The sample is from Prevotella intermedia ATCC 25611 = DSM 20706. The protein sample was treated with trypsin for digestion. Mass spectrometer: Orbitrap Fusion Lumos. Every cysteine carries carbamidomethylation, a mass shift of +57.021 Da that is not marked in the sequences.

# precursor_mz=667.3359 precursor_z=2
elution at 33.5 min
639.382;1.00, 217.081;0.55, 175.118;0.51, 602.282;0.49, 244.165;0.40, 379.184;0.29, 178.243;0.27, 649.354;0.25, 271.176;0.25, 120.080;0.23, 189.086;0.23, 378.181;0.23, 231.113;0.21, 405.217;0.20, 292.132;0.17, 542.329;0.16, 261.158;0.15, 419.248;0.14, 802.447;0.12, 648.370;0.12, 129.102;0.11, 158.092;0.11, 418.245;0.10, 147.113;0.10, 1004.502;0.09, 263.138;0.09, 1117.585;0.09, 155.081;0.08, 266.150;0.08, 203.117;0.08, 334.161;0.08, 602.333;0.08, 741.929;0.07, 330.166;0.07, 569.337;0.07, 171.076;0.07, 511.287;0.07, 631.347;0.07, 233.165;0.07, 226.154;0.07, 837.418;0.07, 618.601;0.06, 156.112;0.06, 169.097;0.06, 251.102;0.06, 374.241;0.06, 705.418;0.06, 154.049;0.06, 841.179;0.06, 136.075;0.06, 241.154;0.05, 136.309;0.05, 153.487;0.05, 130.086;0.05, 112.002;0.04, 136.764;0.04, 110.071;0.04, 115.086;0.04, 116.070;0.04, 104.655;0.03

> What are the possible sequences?
SELDSYPPALNK
P(correct): 0.99

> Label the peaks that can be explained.
147.113 y(1) | 261.158 y(2) | 374.241 y(3) | 542.329 y(5) | 639.382 y(6) | 802.447 y(7) | 1004.502 y(9) | 1117.585 y(10) | 217.081 b(2) | 330.166 b(3) | 129.102 y(1)-H2O | 130.086 y(1)-NH3 | 189.086 a(2) | 266.150 int. PPA | 136.075 imm(Y)

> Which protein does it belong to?
Lipocalin-like domain-containing protein (CLI71_04135, A0A2A6EGU0), residues 23 to 34; it is shared, with other genes numbering 4.

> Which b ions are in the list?
b2 and b3.

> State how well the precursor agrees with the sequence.
The expected m/z is 667.3353, making the error +0.8 ppm.

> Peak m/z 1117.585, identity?
At m/z 1117.585: y(10), corresponding to the last 10 residues (LDSYPPALNK), charge 1+.